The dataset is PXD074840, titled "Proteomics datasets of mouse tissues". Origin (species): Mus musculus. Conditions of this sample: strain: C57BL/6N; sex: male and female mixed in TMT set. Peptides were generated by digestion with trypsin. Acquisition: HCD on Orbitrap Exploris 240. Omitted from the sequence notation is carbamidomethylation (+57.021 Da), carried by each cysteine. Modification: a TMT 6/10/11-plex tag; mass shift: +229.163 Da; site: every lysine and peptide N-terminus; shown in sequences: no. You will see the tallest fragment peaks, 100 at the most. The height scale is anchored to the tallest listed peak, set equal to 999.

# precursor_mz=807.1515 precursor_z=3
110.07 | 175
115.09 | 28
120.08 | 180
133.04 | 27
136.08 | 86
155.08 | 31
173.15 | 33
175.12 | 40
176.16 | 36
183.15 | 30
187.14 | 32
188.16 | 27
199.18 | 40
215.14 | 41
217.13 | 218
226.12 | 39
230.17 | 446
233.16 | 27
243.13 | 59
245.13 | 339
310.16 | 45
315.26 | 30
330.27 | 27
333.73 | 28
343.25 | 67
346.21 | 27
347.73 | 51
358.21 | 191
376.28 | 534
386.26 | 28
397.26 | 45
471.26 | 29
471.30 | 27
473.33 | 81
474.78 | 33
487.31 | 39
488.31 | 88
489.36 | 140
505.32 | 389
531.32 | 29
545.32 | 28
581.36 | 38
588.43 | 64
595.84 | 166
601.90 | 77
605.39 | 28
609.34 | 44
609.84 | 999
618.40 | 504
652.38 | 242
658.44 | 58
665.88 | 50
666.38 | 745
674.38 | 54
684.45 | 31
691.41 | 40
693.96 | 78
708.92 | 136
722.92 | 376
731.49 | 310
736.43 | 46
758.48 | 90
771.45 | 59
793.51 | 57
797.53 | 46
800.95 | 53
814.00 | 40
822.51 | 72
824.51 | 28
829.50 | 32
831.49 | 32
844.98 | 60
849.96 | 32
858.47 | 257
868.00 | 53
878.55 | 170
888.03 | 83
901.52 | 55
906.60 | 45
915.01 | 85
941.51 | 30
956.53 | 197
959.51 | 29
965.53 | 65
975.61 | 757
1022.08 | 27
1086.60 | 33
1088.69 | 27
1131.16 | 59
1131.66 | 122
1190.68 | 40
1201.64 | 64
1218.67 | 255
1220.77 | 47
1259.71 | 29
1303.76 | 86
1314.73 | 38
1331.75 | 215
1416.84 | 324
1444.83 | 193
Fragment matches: 376.28 -> y(1) +K | 505.32 -> y(2) +E | 618.40 -> y(3) +I | 731.49 -> y(4) +I | 878.55 -> y(5) +F | 975.61 -> y(6) +P | 488.31 -> y(6)^2 | 1088.69 -> y(7) +I | 691.41 -> b(4) | 346.21 -> b(4)^2 | 545.32 -> b(8)^2 | 1218.67 -> b(9) +E | 609.84 -> b(9)^2 | 1331.75 -> b(10) +L | 666.38 -> b(10)^2 | 1444.83 -> b(11) +I | 722.92 -> b(11)^2 | 771.45 -> b(12)^2 +P | 844.98 -> b(13)^2 +F | 901.52 -> b(14)^2 +I | 487.31 -> y(2)-18 | 674.38 -> b(4)-17 | 858.47 -> b(6)-17 | 959.51 -> b(7)-17 | 1201.64 -> b(9)-17 | 1314.73 -> b(10)-17 | 1190.68 -> a(9) | 1303.76 -> a(10) | 1416.84 -> a(11) | 187.14 -> int. TI-28 | 215.14 -> int. TI | 217.13 -> int. PF-28 | 243.13 -> int. IE | 245.13 -> int. PF | 358.21 -> int. IPF | 471.30 -> int. LIPF | 120.08 -> immonium F | 230.17 -> intact tag
Best hit: FSARPSTIELIPFIIEK (prob. 99%)
Mods: only the fixed ones; Formula: C109[13C]8H189N23[15N]2O29; Monoisotopic mass: 2418.4292 Da; Share of listed intensity explained: 69%; Backbone bonds with an ion: 10 of 16; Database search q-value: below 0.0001; Protein's organism: Mus musculus; Precursor neutral mass: 2418.433 Da